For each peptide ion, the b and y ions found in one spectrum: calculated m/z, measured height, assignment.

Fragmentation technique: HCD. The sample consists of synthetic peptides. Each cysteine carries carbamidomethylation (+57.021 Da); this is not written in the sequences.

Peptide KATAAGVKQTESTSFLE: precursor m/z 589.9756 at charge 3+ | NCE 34
  (148.0604;100) y1
  (200.1394;7) b2
  (261.1445;40) y2
  (301.1870;5) b3
  (372.2242;7) b4
  (408.2129;1) y3
  (428.2560;1) b9²⁺
  (443.2613;13) b5
  (478.7798;3) b10²⁺
  (500.2827;4) b6
  (543.3011;10) b11²⁺
  (586.8171;6) b12²⁺
  (599.3511;23) b7
  (637.3409;4) b13²⁺
  (680.8570;11) b14²⁺
  (727.4461;2) b8
  (734.3699;2) y14²⁺
  (754.3912;7) b15²⁺
  (810.9332;1) b16²⁺
  (820.4123;12) y16²⁺
  (855.5047;2) b9
  (956.5524;1) b10
  (1085.5950;2) b11

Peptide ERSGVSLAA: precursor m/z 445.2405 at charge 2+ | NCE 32
  (161.0921;47) y2
  (265.1401;1) b5²⁺
  (274.1761;1) y3
  (286.1510;2) b2
  (308.6561;3) b6²⁺
  (361.2082;1) y4
  (365.1981;2) b7²⁺
  (373.1830;1) b3
  (400.7167;1) b8²⁺
  (430.2045;2) b4
  (529.2729;11) b5
  (616.3049;83) b6
  (729.3890;100) b7
  (800.4261;15) b8

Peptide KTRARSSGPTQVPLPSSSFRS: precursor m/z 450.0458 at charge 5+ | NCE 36
  (106.0499;19) y1
  (153.1009;2) b4³⁺
  (205.1133;1) y3²⁺
  (234.1453;2) b6³⁺
  (248.6293;1) y4²⁺
  (262.1510;2) y2
  (314.5140;4) b9³⁺
  (348.1966;10) b10³⁺
  (384.1878;27) y7²⁺
  (390.8828;10) b11³⁺
  (394.2303;3) b7²⁺
  (409.2194;11) y3
  (422.7410;25) b8²⁺
  (423.9056;3) b12³⁺
  (440.7298;1) y8²⁺
  (456.2565;2) b13³⁺
  (471.2674;2) b9²⁺
  (489.2562;3) y9²⁺
  (496.2514;14) y4
  (521.7913;32) b10²⁺
  (538.7904;1) y10²⁺
  (583.2834;23) y5
  (585.8206;100) b11²⁺
  (635.3547;35) b12²⁺
  (670.3155;23) y6
  (740.4232;2) b14²⁺
  (767.3682;38) y7
  (880.4523;2) y8
  (977.5051;2) y9

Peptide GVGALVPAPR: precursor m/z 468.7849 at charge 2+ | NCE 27
  (157.0972;13) b2
  (175.1190;4) y1
  (214.1186;14) b3
  (272.1717;3) y2
  (285.1557;13) b4
  (398.2398;15) b5
  (440.2616;100) y4
  (497.3082;9) b6
  (539.3300;35) y5
  (652.4141;33) y6
  (723.4512;5) y7
  (780.4727;47) y8

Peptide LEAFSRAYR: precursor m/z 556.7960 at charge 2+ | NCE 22
  (175.1190;17) y1
  (243.1339;9) b2
  (314.1711;4) b3
  (435.7327;100) y7²⁺
  (500.2540;2) y8²⁺
  (938.4730;15) b8

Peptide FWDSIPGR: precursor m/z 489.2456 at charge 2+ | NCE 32
  (175.1190;7) y1
  (232.1404;1) y2
  (329.1932;26) y3
  (334.1550;14) b2
  (442.2773;5) y4
  (449.1819;4) b3
  (529.3093;43) y5
  (536.2140;1) b4
  (644.3362;100) y6
  (830.4155;14) y7